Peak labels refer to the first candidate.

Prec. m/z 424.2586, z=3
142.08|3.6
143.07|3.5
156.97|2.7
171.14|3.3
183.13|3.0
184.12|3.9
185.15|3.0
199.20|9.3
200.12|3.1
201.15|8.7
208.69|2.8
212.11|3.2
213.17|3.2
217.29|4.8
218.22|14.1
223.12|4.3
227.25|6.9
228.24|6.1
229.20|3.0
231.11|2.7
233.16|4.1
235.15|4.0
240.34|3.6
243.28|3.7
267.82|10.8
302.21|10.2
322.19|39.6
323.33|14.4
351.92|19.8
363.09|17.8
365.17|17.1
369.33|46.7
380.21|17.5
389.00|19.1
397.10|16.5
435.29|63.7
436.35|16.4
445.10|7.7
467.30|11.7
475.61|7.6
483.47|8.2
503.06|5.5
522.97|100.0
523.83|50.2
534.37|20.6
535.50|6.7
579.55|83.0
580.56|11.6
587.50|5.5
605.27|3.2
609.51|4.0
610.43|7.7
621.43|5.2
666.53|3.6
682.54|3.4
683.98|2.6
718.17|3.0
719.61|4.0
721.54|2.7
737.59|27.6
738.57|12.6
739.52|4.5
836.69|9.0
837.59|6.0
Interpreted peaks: y2 +FR 322.19; y3 +I 435.29; y3²⁺ 218.22; y4 +V 534.37; y4²⁺ 267.82; y9²⁺ 522.97; y10²⁺ +L 579.55; b2 +IL 227.25; b5 +RPE 609.51; b6 +G 666.53; b7 +A 737.59; b7²⁺ 369.33; a2 199.20; y3 isotope 436.35; y4 isotope 535.50; b7 isotope 738.57
Rank 1: ILRPEGAVIFR, 99%
Modifications: none | Theoretical neutral mass: 1269.7557 Da | Mass error: -1.4 ppm | Bond coverage: 7 of 10 | Observed mass: 1269.754 Da | Residues the ladder does not order: R3-E5, F10-R11

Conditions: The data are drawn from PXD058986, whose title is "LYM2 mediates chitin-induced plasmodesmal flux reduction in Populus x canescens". In terms of species, the sample is from Populus tremula x Populus alba. The sample: strain: INRA 717-1B4; material: leaf; extract: chitin bead affinity pull-down, SDS-PAGE gel slice in-gel tryptic digest. Digestion enzyme: trypsin. MS used: LTQ Orbitrap Velos. Expect fragment mass errors of up to 0.5 m/z.